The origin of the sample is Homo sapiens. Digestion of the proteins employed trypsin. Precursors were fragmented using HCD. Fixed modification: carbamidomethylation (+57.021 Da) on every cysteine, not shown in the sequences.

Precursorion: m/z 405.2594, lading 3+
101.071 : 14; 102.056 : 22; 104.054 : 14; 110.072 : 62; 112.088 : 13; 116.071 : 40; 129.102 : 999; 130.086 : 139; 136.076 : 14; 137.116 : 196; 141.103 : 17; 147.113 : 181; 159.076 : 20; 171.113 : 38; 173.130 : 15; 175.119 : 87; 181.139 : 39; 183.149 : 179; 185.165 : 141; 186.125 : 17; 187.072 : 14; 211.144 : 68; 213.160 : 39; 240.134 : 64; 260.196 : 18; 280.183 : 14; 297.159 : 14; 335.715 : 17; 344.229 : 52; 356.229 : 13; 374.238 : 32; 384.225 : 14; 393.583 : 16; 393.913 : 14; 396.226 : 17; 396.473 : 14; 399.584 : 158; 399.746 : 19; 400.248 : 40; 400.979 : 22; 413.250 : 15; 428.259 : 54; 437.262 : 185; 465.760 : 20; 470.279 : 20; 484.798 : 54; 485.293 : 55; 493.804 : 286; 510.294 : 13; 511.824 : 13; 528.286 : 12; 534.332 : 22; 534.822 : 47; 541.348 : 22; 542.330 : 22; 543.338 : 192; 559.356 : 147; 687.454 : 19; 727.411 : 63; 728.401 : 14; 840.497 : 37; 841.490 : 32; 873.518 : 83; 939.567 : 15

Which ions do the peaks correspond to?
- 147.11: y1 +K
- 260.20: y2 +I
- 374.24: y3 +N
- 559.36: y5 +GK
- 280.18: y5^2
- 687.45: y6 +K
- 344.23: y6^2
- 873.52: y8 +GE
- 437.26: y8^2
- 493.80: y9^2 +L
- 543.34: y10^2 +V
- 534.33: b10^2
- 129.10: y1-H2O
- 130.09: y1-NH3
- 356.23: y3-H2O
- 542.33: y5-NH3
- 335.72: y6-NH3^2
- 399.75: y7-H2O^2
- 428.26: y8-H2O^2
- 484.80: y9-H2O^2
- 485.29: y9-NH3^2
- 534.82: y10-NH3^2
- 211.14: b2-NH3
- 510.29: b5-NH3
- 399.58: p-NH3^3
- 159.08: int. GE-CO
- 171.11: int. LG
- 185.17: int. VL-CO
- 186.13: int. KG
- 187.07: int. GE
- 213.16: int. VL
- 413.25: int. GKNI
- 102.06: Imm-E

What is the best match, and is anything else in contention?
* KVLGEKGKNIK 0.99

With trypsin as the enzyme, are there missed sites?
The sequence shows 3: after K1, K6 and K8.